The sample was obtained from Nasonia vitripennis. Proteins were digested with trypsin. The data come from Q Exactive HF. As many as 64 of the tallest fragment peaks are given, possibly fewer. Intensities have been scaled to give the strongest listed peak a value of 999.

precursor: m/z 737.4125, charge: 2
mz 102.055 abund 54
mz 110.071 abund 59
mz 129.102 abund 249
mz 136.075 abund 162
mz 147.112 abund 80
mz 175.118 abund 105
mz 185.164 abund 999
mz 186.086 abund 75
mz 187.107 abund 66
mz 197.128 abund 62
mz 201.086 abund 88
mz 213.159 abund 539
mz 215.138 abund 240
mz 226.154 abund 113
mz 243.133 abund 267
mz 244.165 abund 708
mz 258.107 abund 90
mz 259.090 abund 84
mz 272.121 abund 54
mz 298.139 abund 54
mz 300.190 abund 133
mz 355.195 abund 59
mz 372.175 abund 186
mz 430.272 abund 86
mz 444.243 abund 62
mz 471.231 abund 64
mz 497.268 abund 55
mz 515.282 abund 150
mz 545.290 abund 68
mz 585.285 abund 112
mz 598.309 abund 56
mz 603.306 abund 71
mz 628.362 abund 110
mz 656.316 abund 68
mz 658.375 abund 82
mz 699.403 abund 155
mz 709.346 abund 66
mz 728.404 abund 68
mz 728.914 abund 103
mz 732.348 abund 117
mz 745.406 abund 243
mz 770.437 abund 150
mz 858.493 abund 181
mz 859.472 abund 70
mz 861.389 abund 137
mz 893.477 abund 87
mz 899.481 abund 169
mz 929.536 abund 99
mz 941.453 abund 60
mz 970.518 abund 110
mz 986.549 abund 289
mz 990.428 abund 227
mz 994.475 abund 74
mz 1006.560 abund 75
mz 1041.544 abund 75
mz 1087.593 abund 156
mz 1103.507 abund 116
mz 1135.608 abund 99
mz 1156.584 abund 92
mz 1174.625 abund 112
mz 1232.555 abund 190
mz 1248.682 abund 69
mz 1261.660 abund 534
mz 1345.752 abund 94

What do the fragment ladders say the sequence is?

The precursor appears at m/z 737.4125 with charge 2+; its neutral mass is 1472.810 Da.

y ladder (C-terminus first), start = water + proton (19.018):
y1 147.112: +128.094 = K
y2 244.165: +97.053 = P
y? 658.375: +414.210 = a gap of unknown composition
y? 745.406: +87.031 = S
y? 858.493: +113.087 = L/I
y? 986.549: +128.056 = a gap, perhaps Q, or A + G
y? 1087.593: +101.044 = T
y? 1174.625: +87.032 = S
y? 1261.660: +87.035 = S
Taking the last y ion from MH+ leaves 212.16 = a gap, perhaps L/I + V

b-ion ladder, read starting at the N-terminus, from a single proton (1.007):
b2 213.159: +212.152 = a gap, perhaps L/I + V
b3 300.190: +87.031 = S
b? 545.290: +245.100 = a gap, perhaps M + N
b? 929.536: +384.246 = a gap of unknown composition

b 545.290 plus y 986.549 differs from the neutral mass plus two protons by 57.01 = G
b 545.290 plus y 858.493 differs from the neutral mass plus two protons by 71.04 = A
b 929.536 plus y 658.375 differs from the neutral mass plus two protons by 113.09 = L/I
b 929.536 plus y 244.165 differs from the neutral mass plus two protons by 301.12 = a gap, perhaps D + W

These steps get as far as <212.152>SSTGALSL<301.12>PK, leaving the gaps open. Each L may be isoleucine.

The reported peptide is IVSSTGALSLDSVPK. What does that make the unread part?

IV weighs 212.152, for the gap of 212.152.
DSV weighs 301.127, for the gap of 301.12.
Peptide mass: 1472.809 Da (calculated).

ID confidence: confident
Assigned peaks: 147.112 is y1; 244.165 is y2; 658.375 is y6; 745.406 is y7; 858.493 is y8; 986.549 is y10; 1087.593 is y11; 1174.625 is y12; 1261.660 is y13; 213.159 is b2; 300.190 is b3; 545.290 is b6; 929.536 is b10; 129.102 is y1-H2O; 226.154 is y2-H2O; 185.164 is a2; 728.404 is precursor-H2O²⁺; 187.107 is int(VS); 197.128 is int(VP)
Another precursor seems to contribute: KEKEPAEELDAAEAALAAEPK, charge 3, m/z 737.38; its peaks: 444.243 is y4; 515.282 is b4; 628.362 is y6; 699.403 is y7; 770.437 is y8; 899.481 is y9; 941.453 is b8; 970.518 is y10; 1156.584 is y12